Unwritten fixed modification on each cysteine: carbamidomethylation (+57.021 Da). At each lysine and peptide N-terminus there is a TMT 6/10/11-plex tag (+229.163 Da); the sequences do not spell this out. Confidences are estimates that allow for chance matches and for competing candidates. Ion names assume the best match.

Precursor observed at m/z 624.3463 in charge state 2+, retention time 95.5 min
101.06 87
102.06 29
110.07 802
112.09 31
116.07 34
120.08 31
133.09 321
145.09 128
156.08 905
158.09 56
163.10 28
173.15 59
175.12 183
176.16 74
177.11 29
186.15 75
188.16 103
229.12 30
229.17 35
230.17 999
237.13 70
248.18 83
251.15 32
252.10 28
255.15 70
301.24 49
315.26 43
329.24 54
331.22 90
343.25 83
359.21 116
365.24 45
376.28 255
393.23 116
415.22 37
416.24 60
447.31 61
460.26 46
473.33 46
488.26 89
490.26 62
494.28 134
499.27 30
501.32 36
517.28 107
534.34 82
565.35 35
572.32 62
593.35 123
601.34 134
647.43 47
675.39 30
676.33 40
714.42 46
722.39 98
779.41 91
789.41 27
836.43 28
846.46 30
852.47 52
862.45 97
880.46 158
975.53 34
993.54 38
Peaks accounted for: 156.08 y_1+ +H, 255.15 y_2+ +V, 393.23 b_1+ +Y, 494.28 b_2+ +T, 593.35 b_3+ +V, 722.39 b_4+ +E, 779.41 b_5+ +G, 880.46 b_6+ +T, 993.54 b_7+ +L, 237.13 y_2-H2O+, 862.45 b_6-H2O+, 975.53 b_7-H2O+, 365.24 a_1+, 565.35 a_3+, 852.47 a_6+, 102.06 imm. E, 110.07 imm. H, 230.17 whole tag
Candidate: YTVEGTLVH (very high)
Modified residues: only the fixed ones; Calculated mass: 1246.6760 Da; Matched intensity: 55%; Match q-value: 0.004; Neutral mass: 1246.678 Da; Termini: one end was not made by the enzyme; Order taken from the database: none

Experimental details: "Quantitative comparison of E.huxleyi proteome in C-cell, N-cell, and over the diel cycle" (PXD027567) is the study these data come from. Origin (species): Emiliania huxleyi. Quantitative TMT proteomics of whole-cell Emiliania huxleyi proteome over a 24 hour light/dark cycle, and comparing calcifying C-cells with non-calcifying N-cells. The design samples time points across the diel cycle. enzyme=trypsin. The peptide ions were fragmented by HCD; the mass spectrometer was Q Exactive HF.